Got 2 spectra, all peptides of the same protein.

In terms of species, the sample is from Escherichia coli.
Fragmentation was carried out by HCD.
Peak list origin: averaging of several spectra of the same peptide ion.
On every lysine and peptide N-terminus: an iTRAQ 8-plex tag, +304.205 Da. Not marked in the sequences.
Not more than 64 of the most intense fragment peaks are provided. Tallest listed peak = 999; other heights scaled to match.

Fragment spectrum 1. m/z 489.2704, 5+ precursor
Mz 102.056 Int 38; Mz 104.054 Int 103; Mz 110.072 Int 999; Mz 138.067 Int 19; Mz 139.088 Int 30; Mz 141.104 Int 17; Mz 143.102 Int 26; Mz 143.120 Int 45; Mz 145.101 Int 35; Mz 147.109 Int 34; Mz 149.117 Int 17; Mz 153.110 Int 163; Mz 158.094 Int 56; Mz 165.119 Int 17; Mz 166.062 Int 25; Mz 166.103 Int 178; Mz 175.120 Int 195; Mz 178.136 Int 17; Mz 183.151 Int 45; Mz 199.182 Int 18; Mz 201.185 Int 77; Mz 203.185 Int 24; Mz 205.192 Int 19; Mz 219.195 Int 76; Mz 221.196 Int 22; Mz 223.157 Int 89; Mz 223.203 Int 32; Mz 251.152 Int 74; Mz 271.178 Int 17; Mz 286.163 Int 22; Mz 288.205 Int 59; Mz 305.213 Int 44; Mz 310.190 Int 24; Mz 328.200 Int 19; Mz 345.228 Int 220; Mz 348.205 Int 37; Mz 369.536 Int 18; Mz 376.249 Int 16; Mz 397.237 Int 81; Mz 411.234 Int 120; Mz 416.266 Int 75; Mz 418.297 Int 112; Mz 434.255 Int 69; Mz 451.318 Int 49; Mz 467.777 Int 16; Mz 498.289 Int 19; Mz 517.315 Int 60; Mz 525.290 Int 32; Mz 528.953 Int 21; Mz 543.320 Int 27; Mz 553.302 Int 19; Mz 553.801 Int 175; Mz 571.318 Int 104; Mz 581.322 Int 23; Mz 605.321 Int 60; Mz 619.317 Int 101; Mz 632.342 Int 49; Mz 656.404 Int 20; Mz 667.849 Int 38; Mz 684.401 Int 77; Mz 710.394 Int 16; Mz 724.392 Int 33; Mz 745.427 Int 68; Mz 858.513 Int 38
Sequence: EHIHIDGMPLHIIDTAGLR
How sure: 99%
Matched peaks:
| m/z | ion |
|---|---|
| 102.06 | immonium E |
| 104.05 | immonium M |
| 110.07 | immonium H |
| 158.09 | y1-17 |
| 175.12 | y1 |
| 223.16 | internal-HI-28 |
| 251.15 | internal-HI |
| 271.18 | y2-17 |
| 286.16 | b2(2+) |
| 288.21 | y2 |
| 305.21 | intact tag |
| 328.20 | y3-17 |
| 345.23 | y3 |
| 348.21 | internal-PLH |
| 369.54 | b7(3+) |
| 411.23 | b4(2+) |
| 416.27 | y4 |
| 434.26 | b1 |
| 467.78 | b5(2+) |
| 498.29 | y9(2+) |
| 517.32 | y5 |
| 525.29 | b6(2+) |
| 528.95 | b11(3+) |
| 543.32 | a2 |
| 553.30 | b2-18 |
| 553.80 | b7(2+) |
| 571.32 | b2 |
| 619.32 | b8(2+) |
| 632.34 | y6 |
| 656.40 | a3 |
| 667.85 | b9(2+) |
| 684.40 | b3 |
| 724.39 | b10(2+) |
| 745.43 | y7 |
| 858.51 | y8 |

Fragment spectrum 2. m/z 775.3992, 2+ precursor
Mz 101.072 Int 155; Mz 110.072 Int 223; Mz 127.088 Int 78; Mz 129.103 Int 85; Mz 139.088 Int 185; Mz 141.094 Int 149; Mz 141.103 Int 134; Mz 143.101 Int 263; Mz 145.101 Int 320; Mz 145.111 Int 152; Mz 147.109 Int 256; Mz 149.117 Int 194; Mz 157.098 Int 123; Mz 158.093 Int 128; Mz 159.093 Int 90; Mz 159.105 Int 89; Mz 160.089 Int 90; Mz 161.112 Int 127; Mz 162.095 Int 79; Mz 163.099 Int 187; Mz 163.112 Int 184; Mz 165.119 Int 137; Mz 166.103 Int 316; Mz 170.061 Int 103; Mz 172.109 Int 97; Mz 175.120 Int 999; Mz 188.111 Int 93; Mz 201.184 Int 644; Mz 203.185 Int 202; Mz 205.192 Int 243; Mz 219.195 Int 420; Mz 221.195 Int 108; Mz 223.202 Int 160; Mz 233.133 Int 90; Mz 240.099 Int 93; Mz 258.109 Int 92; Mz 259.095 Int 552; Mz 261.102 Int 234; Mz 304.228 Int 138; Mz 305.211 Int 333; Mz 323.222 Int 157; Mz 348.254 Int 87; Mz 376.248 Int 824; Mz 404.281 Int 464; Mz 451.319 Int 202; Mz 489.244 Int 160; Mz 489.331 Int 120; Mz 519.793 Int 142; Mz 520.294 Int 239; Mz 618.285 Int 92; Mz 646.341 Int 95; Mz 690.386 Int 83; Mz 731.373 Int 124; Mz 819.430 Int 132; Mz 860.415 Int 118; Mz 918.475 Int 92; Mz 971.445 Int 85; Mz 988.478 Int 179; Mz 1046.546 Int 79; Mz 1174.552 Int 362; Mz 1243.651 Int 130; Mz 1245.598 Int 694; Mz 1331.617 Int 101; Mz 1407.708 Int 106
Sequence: AWQEIEQADR
How sure: 99%
Matched peaks:
| m/z | ion |
|---|---|
| 101.07 | immonium Q |
| 158.09 | y1-17 |
| 159.09 | immonium W |
| 175.12 | y1 |
| 305.21 | intact tag |
| 348.25 | a1 |
| 376.25 | b1 |
| 489.24 | y4 |
| 618.29 | y5 |
| 690.39 | b3 |
| 731.37 | y6 |
| 819.43 | b4 |
| 860.42 | y7 |
| 971.45 | y8-17 |
| 988.48 | y8 |
| 1174.55 | y9 |
| 1243.65 | b8-17 |

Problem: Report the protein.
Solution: tRNA modification GTPase MnmE (mnmE, P25522).

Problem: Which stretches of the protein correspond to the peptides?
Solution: EHIHIDGMPLHIIDTAGLR (257-275), AWQEIEQADR (289-298).

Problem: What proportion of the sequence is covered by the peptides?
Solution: 29 of 454 residues; coverage 6%.